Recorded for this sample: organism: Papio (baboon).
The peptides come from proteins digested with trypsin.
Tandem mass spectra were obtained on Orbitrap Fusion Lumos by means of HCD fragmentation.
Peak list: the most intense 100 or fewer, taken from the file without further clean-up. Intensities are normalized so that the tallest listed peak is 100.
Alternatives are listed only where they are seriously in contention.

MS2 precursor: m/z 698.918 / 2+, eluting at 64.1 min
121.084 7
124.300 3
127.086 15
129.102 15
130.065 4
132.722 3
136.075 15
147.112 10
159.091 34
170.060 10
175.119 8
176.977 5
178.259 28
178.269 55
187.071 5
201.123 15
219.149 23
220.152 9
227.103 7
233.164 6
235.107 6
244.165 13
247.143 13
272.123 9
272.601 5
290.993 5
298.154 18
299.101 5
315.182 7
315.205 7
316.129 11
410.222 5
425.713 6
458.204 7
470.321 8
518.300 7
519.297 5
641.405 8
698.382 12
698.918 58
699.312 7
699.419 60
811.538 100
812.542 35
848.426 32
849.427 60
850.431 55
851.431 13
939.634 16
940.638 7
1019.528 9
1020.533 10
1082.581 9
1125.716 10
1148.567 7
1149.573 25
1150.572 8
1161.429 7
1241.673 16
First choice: DGVWKPTLVILR 90%
Calculated mass: 1395.8238 Da; Matched intensity: 37%; Backbone bonds with an ion: 5 of 11; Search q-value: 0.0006; Order taken from the database: G2-V3, P6-L11
Peak annotations: 159.091 imm(W), 175.119 y1, 272.123 b3, 458.204 b4, 470.321 y8++, 641.405 y11++, 698.918 parent++, 699.419 parent++ iso1, 811.538 y7, 812.542 y7 iso1, 939.634 y8, 940.638 y8 iso1, 1125.716 y9